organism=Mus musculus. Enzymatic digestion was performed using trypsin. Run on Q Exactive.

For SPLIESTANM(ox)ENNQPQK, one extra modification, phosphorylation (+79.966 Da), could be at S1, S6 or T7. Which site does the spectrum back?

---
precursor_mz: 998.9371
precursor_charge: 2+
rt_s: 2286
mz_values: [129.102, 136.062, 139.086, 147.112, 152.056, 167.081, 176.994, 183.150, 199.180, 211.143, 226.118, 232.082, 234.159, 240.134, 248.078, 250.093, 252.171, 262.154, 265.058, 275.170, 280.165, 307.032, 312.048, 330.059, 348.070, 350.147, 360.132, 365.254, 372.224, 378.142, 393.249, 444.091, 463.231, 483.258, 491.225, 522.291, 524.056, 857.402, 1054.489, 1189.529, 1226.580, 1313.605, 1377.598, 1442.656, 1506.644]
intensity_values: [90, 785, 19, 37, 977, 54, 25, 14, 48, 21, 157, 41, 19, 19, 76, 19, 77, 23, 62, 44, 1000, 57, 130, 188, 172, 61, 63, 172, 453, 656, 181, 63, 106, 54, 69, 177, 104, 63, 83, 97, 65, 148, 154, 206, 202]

Judged by b3 at 378.142, y12 at 1377.598 and y13 at 1506.644, the fit is to S1 and not to S6. Agreement with b3 at 378.142, y12 at 1377.598 and y13 at 1506.644 is found for S1 but not for T7. The modification is assigned to S1: S(ph)PLIESTANM(ox)ENNQPQK.

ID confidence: very high, 99%
Peaks accounted for:
y1-18 129.102
y1 147.112
b2-98 167.081
PL-28 internal 183.150
PL internal 211.143
QP internal 226.118
b2 265.058
y2 275.170
b3-98 280.165
a3 350.147
b3-18 360.132
y3 372.224
b3 378.142
b4-98 393.249
a4 463.231
y4-17 483.258
b4 491.225
b5-98 522.291
y7 857.402
y9-64 1054.489
y10 1189.529
y11-64 1226.580
y12-64 1313.605
y12 1377.598
y13-64 1442.656
y13 1506.644